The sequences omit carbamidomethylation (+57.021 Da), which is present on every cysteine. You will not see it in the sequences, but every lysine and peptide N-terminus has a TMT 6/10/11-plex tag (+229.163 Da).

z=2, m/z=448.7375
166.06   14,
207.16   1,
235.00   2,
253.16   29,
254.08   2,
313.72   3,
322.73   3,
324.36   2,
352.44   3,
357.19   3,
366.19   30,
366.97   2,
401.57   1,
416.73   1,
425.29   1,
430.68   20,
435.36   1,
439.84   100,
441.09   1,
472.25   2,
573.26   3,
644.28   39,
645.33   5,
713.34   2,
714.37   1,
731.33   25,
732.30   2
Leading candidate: GGQTASF, 98%
PTMs: only the fixed ones; Calculated mass: 895.4602 Da; Intensity explained: 73%; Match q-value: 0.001; Neutral mass: 895.460 Da; Peptide ends: one end was not made by the enzyme; Order taken from the database: G1-T4
Ion assignments:
y1: 166.06
y2: 253.16
b4: 573.26
b5: 644.28
b6: 731.33
parent-18^2: 439.84
b5 M+1: 645.33
b6 M+1: 732.30

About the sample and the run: Organisms in this study: Homo sapiens and Mus musculus. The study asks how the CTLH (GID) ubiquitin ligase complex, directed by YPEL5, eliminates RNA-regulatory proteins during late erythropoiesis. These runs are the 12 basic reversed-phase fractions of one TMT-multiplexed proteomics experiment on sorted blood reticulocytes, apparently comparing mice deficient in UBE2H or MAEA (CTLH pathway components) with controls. Sample details: material: sorted blood reticulocytes; method: TMT multiplexed, SPS-MS3 with FAIMS; fraction: BPRP fraction 09. The digestion used trypsin. These are CID spectra. The fragment scans are low resolution (about ±0.5 m/z).